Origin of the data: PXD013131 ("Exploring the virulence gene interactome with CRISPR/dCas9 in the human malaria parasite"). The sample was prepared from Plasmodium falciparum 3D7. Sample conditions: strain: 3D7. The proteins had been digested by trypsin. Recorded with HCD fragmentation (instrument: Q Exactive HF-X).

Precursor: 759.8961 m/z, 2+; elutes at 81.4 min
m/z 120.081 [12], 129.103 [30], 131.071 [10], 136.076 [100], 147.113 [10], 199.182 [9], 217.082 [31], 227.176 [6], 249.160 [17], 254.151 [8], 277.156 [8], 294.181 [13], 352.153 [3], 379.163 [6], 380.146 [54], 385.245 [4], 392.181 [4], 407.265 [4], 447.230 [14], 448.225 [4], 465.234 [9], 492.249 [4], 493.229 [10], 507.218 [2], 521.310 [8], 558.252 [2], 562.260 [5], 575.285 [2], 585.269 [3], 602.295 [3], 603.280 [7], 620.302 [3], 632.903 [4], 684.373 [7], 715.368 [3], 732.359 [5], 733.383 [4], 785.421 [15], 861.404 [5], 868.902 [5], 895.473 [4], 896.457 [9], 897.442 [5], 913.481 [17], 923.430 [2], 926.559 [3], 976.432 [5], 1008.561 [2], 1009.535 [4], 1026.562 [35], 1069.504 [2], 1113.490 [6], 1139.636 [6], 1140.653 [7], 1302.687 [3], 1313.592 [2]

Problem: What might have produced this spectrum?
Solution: TDYILQTYNIFK [0.99]

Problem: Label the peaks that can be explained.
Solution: 120.081 [imm(F)] | 129.103 [y1-18] | 136.076 [imm(Y)] | 147.113 [y1] | 199.182 [int IL-28] | 217.082 [b2] | 227.176 [int IL] | 277.156 [y2-17] | 294.181 [y2] | 352.153 [a3] | 379.163 [int TYN] | 380.146 [b3] | 392.181 [int DYI] | 407.265 [y3] | 465.234 [a4] | 492.249 [int TYNI] | 493.229 [b4] | 507.218 [int QTYN] | 521.310 [y4] | 684.373 [y5] | 785.421 [y6] | 895.473 [y7-18] | 896.457 [y7-17] | 913.481 [y7] | 1008.561 [y8-18] | 1009.535 [y8-17] | 1026.562 [y8]

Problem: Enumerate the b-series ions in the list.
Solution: b2, b3 and b4.

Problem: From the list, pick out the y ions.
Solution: y1, y2, y3, y4, y5, y6, y7 and y8.